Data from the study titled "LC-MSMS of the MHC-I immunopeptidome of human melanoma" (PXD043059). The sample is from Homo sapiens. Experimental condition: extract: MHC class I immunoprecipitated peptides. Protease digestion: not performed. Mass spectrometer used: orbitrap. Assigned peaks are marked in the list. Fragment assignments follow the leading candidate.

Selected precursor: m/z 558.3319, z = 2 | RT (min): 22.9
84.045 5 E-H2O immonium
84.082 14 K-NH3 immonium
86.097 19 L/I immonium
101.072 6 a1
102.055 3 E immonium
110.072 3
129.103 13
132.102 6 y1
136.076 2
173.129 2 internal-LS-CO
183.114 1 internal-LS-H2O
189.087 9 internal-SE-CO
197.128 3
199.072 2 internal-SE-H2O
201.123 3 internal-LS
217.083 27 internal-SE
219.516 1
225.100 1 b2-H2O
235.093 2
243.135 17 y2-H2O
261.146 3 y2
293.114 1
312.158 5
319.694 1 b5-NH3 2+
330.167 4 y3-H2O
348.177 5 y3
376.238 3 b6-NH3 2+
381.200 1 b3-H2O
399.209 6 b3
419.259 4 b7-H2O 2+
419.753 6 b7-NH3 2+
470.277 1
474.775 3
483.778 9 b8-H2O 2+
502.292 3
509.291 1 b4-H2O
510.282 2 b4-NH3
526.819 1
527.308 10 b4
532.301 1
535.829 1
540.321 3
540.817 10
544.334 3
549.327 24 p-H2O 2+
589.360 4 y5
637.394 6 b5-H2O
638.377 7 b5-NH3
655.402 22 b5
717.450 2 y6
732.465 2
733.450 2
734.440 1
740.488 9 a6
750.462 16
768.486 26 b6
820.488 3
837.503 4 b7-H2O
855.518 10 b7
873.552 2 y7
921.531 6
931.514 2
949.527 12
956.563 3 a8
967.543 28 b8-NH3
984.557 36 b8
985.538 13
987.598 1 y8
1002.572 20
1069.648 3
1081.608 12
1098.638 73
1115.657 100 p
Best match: QNRKKLSEL
Est. probability: 99%
Other candidates: n/a
Theoretical neutral mass: 1114.6459 Da | Precursor mass error: +3.0 ppm | Share of listed intensity explained: 67% | Cleavages seen: 8 of 8 | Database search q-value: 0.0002 | Protein's organism: Homo sapiens | Observed mass: 1114.649 Da | Order not fixed by the main ion series: none